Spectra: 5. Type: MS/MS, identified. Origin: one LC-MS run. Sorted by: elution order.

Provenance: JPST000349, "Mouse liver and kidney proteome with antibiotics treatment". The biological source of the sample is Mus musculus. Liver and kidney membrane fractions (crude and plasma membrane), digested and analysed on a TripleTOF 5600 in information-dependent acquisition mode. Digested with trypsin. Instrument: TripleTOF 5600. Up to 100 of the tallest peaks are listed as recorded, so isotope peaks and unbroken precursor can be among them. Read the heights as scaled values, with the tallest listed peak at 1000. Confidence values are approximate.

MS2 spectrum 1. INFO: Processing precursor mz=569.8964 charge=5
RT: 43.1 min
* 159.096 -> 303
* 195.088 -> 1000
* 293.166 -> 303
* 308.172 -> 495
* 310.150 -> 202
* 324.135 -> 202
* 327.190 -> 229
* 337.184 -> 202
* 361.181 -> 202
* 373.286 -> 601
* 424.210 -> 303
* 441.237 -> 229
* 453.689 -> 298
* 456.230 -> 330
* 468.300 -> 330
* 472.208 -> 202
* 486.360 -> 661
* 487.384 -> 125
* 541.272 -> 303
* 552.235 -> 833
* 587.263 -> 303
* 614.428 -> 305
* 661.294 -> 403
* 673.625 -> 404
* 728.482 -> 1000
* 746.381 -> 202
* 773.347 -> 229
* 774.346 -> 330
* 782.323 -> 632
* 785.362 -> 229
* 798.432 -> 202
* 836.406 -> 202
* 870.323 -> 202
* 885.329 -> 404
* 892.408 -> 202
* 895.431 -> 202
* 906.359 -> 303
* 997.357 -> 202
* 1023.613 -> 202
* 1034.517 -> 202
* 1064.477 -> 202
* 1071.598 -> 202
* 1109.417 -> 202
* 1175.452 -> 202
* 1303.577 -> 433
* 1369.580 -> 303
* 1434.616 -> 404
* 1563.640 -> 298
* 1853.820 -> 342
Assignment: GHIEDC(cam)GHWTQIEKPTEVNQILIK
How sure: 0.90
Other possibilities: none in contention
Molecular formula: C125H197N35O39S; Share of listed intensity explained: 38%; Measured neutral mass: 2844.446 Da
What each peak is: 195.09 b2, 308.17 b3, 373.29 y3, 486.36 y4, 552.24 b5, 614.43 y5, 673.63 b17+++, 782.32 b13++, 906.36 b8, 1175.45 b10-H2O, 1434.62 b12, 1563.64 b13

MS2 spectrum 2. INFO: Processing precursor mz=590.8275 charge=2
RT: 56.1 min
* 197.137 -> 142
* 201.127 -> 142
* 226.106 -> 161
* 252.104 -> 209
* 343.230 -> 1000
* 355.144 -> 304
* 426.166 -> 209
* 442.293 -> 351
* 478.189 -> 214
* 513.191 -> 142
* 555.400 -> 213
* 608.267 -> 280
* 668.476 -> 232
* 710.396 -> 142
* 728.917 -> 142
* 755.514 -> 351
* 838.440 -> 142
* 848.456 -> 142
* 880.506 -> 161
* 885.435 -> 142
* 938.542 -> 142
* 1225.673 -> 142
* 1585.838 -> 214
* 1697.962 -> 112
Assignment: (pyro)-QDAQSLLVPVK
How sure: 0.90
Other possibilities: none in contention
Molecular formula: C53H89N13O17; Share of listed intensity explained: 56%; Measured neutral mass: 1179.640 Da
What each peak is: 201.13 SL internal, 343.23 y3, 426.17 b4, 442.29 y8++, 513.19 b5, 555.40 y5, 608.27 b6-H2O, 668.48 y6, 755.51 y7, 838.44 b8

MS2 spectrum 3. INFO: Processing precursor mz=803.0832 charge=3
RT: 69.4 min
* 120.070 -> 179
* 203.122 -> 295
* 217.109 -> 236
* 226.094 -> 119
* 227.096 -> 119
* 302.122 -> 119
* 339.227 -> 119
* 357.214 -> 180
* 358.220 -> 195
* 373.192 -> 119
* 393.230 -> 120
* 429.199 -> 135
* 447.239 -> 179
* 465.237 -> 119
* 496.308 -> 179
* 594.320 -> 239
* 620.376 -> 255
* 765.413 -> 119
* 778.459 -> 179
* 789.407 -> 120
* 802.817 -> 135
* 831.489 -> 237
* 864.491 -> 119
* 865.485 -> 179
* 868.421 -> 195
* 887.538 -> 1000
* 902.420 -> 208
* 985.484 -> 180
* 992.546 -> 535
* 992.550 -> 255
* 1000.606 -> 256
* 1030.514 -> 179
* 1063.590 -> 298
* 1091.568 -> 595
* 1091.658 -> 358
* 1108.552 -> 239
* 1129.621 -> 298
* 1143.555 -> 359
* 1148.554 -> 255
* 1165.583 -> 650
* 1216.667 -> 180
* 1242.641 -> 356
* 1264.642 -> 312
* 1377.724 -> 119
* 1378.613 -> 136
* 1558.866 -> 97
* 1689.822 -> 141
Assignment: VMLDKWEQIVGQDSTLEIFR
How sure: 0.90
Other possibilities: none in contention
Molecular formula: C108H171N27O33S; Share of listed intensity explained: 26%; Measured neutral mass: 2406.228 Da
What each peak is: 203.12 a2, 357.21 LDK internal, 778.46 y6, 865.49 y7, 1030.51 b8, 1108.55 y9, 1148.55 y10-NH3, 1165.58 y10, 1242.64 b10, 1264.64 y11, 1377.72 y12

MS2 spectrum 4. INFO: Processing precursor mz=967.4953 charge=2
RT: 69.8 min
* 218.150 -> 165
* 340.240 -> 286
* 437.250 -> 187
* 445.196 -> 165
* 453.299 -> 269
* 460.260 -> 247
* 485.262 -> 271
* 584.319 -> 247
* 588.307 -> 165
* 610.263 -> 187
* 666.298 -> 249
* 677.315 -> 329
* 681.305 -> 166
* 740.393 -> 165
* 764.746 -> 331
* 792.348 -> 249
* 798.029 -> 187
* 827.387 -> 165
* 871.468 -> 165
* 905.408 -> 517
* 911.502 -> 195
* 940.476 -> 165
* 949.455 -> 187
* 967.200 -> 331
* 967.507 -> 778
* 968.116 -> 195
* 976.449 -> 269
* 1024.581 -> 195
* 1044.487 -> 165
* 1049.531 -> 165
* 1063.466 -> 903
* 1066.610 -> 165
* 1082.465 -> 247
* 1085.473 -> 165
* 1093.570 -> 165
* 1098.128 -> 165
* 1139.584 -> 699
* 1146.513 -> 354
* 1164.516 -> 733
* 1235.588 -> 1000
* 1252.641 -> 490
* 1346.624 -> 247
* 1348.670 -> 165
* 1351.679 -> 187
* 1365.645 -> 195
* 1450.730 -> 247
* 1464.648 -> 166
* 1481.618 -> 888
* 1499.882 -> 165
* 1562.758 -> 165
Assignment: ILLLDMATSALDNESEAK
How sure: 0.90
Other possibilities: none in contention
Molecular formula: C82H140N20O31S; Share of listed intensity explained: 36%; Measured neutral mass: 1932.976 Da
What each peak is: 218.15 y2, 677.32 y6, 792.35 y7, 905.41 y8, 976.45 y9, 1063.47 y10, 1146.51 y11-H2O, 1164.52 y11, 1235.59 y12, 1481.62 y14

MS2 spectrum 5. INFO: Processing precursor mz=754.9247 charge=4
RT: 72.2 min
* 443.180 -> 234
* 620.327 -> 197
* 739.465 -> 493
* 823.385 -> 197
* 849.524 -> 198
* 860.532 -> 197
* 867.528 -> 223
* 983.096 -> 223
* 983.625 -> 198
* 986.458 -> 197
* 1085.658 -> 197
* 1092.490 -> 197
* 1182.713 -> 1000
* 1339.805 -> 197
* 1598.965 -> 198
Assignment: YVNLEGFTQPVAVFLGVPFAKPPLGSLR
How sure: 0.90
Other possibilities: none in contention
Molecular formula: C145H222N34O36; Share of listed intensity explained: 66%; Measured neutral mass: 3015.670 Da
What each peak is: 739.47 y7, 823.39 b7, 849.52 y16++, 867.53 y8, 983.10 y19++, 1085.66 y10, 1182.71 y11, 1598.97 y15